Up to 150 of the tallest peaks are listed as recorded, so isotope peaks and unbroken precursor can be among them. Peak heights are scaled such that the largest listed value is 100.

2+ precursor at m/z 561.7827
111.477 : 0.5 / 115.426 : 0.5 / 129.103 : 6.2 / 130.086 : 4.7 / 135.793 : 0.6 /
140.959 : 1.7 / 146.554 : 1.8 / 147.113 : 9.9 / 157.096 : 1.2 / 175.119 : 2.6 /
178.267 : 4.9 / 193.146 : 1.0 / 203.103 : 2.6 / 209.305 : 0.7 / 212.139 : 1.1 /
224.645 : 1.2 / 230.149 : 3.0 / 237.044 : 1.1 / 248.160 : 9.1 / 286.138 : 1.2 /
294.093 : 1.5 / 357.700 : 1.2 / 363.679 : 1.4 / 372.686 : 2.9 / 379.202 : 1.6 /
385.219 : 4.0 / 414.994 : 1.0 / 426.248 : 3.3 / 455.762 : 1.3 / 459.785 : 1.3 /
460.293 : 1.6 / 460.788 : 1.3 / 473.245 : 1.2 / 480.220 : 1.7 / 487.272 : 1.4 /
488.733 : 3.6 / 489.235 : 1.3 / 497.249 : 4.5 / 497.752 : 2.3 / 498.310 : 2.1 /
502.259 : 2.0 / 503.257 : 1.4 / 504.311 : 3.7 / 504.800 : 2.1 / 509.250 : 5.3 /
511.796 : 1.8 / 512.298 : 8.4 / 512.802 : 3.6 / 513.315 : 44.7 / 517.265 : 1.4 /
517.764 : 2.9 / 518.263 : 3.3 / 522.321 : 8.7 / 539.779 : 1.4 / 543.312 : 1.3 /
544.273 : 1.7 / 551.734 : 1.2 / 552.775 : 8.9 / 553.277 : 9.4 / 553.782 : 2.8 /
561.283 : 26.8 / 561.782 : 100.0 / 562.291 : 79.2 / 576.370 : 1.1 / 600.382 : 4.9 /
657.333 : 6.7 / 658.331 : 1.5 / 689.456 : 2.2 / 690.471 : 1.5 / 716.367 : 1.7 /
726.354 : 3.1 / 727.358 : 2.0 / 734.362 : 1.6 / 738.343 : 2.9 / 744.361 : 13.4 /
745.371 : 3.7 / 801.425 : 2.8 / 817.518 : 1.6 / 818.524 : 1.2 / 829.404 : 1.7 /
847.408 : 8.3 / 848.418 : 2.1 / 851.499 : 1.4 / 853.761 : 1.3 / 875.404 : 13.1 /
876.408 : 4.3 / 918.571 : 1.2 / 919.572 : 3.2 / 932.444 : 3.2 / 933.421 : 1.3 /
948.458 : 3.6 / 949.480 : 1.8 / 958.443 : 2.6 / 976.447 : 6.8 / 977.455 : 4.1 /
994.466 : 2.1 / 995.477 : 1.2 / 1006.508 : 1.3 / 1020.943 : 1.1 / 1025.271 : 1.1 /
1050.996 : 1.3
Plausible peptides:
1) RLDTGNSMTK - 99%
Molecular formula: C44H79N15O17S; Calculated mass: 1121.5499 Da; Precursor error: +0.8 ppm; Intensity explained: 47%; Backbone bonds with an ion: 5 of 9; Source protein: Centrosomal protein of 41 kDa (CEP41, Q9BYV8); Position in protein: 29-38; Protein's organism: Homo sapiens
Fragment ions: y1-H2O = 129.10, y1-NH3 = 130.09, y1 = 147.11, y2-H2O = 230.15, y2 = 248.16, b7-H2O++ = 363.68, b7++ = 372.69, y3 = 379.20, b3 = 385.22, b9-NH3++ = 480.22, b9++ = 488.73, b9++ M+1 = 489.24, precursor-H2O++ = 552.78, precursor-NH3++ = 553.28, precursor-NH3++ M+1 = 553.78, precursor++ = 561.78, b6 = 657.33, b6 M+1 = 658.33, a7 = 716.37, b7-H2O = 726.35, b7-H2O M+1 = 727.36, y7 = 738.34, b7 = 744.36, b7 M+1 = 745.37, a8 = 847.41, a8 M+1 = 848.42, b8 = 875.40, b8 M+1 = 876.41, y9-H2O = 948.46, b9-H2O = 958.44, b9 = 976.45, b9 M+1 = 977.46

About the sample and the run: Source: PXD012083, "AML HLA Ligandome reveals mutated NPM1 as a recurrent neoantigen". The sample was sourced from Homo sapiens. Sample preparation did not include digestion with a protease. Fragmentation used: HCD.